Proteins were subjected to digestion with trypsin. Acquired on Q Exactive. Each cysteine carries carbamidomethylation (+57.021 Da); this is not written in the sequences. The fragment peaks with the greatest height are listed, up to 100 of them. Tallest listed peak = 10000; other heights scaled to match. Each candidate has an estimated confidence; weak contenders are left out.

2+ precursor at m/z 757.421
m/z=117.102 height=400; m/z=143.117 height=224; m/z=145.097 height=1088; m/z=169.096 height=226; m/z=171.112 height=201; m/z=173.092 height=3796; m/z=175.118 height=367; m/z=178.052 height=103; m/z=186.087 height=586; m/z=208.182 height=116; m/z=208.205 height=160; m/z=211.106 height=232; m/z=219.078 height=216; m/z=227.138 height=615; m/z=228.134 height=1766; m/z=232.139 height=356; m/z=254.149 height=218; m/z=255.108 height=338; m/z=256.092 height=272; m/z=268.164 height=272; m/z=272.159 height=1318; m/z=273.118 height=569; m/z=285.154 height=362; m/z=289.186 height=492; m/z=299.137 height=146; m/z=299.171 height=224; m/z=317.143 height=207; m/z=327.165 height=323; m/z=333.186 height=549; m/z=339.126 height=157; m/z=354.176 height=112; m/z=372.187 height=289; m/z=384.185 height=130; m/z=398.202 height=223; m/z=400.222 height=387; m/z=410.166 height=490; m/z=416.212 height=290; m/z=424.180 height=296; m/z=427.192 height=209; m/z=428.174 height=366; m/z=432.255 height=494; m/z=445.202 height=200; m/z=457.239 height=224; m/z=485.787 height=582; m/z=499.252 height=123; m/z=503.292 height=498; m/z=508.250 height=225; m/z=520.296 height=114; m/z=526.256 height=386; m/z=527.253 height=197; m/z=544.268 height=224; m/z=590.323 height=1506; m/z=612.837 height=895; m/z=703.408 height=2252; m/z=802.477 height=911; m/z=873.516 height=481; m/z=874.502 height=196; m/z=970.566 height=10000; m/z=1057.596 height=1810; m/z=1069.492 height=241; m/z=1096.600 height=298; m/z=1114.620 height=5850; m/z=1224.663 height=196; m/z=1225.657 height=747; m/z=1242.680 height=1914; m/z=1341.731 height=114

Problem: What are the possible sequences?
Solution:
1) TAVQGSPAVLSAVTGR (secure)

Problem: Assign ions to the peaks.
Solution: 143.117 = internal AV-CO; 145.097 = a2; 169.096 = internal PA; 171.112 = internal AV; 173.092 = b2; 175.118 = y1; 186.087 = internal QG; 228.134 = internal VQ; 232.139 = y2; 254.149 = b3-H2O; 255.108 = internal QGS-H2O; 268.164 = internal PAV; 272.159 = b3; 273.118 = internal QGS; 285.154 = internal VQG; 299.171 = internal AVQ; 333.186 = y3; 372.187 = internal VQGS; 400.222 = b4; 432.255 = y4; 457.239 = b5; 485.787 = y10 2+; 503.292 = y5; 520.296 = y11-H2O 2+; 526.256 = b6-H2O; 544.268 = b6; 590.323 = y6; 612.837 = y13-H2O 2+; 703.408 = y7; 802.477 = y8; 873.516 = y9; 970.566 = y10; 1057.596 = y11; 1096.600 = y12-H2O; 1114.620 = y12; 1224.663 = y13-H2O; 1225.657 = y13-NH3; 1242.680 = y13

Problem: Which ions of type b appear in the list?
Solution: b2, b3, b4, b5 and b6.

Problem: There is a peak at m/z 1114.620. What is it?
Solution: Ion y12 is the peak at m/z 1114.620: the last 12 residues (GSPAVLSAVTGR), charge 1+.

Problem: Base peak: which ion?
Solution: m/z 970.566 is assigned as y10, that is, the last 10 residues (PAVLSAVTGR), charge 1+.

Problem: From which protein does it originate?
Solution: Bifunctional aldehyde dehydrogenase/enoyl-CoA hydratase (RAM_07940, A0A9R0U6Z7), residues 500 to 515.